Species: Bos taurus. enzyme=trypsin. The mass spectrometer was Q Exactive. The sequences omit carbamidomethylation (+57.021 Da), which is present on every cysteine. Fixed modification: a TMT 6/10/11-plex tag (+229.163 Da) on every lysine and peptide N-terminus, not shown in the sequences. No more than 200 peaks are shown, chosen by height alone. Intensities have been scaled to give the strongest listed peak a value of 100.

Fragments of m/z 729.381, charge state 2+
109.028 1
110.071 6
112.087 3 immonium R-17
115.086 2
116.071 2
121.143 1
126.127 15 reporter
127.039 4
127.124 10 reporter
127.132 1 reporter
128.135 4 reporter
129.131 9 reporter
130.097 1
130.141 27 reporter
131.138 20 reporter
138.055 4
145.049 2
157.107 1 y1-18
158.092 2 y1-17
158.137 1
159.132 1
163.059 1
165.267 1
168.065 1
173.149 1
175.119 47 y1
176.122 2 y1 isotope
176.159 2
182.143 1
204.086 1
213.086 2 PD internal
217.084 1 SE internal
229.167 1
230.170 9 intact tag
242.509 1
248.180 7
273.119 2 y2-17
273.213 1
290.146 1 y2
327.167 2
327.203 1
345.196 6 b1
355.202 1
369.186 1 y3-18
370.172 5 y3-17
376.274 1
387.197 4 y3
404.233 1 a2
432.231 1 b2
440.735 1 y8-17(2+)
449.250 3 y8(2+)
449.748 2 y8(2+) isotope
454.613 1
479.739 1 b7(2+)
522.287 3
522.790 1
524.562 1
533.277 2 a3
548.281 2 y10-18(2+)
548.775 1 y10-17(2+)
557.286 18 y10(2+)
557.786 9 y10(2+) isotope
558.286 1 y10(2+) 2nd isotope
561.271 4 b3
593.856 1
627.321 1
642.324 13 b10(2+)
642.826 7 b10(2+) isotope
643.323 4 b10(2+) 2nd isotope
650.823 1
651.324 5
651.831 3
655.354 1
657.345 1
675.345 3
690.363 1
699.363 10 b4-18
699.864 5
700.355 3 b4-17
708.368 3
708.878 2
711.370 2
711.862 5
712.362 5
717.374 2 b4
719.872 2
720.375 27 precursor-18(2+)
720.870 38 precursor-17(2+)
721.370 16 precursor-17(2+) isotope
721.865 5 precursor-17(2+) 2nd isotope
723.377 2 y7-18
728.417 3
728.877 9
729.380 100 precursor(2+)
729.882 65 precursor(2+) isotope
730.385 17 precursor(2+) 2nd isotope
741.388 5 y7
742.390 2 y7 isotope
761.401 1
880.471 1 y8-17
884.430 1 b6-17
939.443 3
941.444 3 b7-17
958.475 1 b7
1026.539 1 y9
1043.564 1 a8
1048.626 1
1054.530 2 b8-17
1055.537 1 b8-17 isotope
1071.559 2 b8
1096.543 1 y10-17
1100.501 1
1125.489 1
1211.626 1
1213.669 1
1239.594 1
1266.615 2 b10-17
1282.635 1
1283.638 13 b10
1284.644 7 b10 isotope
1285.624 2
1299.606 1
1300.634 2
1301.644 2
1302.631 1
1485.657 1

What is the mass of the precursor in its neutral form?
1456.747 Da = 2 × (m/z − 1.00728).

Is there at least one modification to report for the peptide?
No, none to report.

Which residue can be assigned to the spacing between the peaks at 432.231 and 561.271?
Gap: 129.040 | Match: glutamate (E) | Residue mass: 129.043

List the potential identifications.
- DSERPSGIPDR, 99%

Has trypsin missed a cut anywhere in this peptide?
Missed cleavages: none.

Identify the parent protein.
Ig-like domain-containing protein (A6QM09), residues 69 to 79.

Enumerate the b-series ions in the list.
b1, b2, b3, b4, b7, b8 and b10.

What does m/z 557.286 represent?
Peak at m/z 557.286, assigned y10(2+): the last 10 residues (SERPSGIPDR), charge 2+.